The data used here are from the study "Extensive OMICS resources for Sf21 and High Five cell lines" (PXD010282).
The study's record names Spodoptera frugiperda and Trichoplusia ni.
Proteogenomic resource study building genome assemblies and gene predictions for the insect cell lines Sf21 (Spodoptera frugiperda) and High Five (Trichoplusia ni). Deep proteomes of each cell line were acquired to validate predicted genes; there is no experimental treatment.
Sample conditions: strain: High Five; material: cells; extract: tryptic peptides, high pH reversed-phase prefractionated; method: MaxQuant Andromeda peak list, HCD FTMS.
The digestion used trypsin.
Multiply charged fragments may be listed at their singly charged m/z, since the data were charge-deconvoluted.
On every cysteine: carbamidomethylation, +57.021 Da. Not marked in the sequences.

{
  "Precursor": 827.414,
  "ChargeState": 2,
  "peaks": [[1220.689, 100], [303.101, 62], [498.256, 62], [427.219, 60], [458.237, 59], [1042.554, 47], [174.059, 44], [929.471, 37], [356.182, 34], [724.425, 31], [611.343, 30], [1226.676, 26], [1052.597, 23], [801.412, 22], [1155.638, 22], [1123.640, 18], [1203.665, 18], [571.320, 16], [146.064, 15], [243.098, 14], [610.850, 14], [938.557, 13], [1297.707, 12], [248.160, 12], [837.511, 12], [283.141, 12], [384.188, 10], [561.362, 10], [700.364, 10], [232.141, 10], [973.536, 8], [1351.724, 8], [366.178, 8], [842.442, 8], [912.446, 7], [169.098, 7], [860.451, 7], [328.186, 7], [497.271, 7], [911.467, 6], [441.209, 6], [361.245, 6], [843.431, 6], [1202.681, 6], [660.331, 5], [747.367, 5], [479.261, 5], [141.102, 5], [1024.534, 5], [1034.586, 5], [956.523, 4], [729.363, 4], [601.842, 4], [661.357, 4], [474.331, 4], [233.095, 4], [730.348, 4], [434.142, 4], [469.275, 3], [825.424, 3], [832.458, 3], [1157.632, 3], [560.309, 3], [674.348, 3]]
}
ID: (ac)-MEMPANTIYSLITK (high)
Modifications: acetylation on the N-terminus; Backbone bonds with an ion: 12 of 13; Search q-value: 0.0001; Neutral mass: 1652.813 Da
Annotation: 248.160 y2, 361.245 y3, 474.331 y4, 561.362 y5, 724.425 y6, 837.511 y7, 938.557 y8, 1052.597 y9, 1123.640 y10, 1220.689 y11, 610.850 y11²⁺, 1351.724 y12, 174.059 b1, 303.101 b2, 434.142 b3, 1034.586 y9-H2O, 1202.681 y11-H2O, 1203.665 y11-NH3, 601.842 y11-H2O²⁺, 146.064 a1, 283.141 int PAN, 384.188 int PANT, 497.271 int PANTI, 660.331 int PANTIY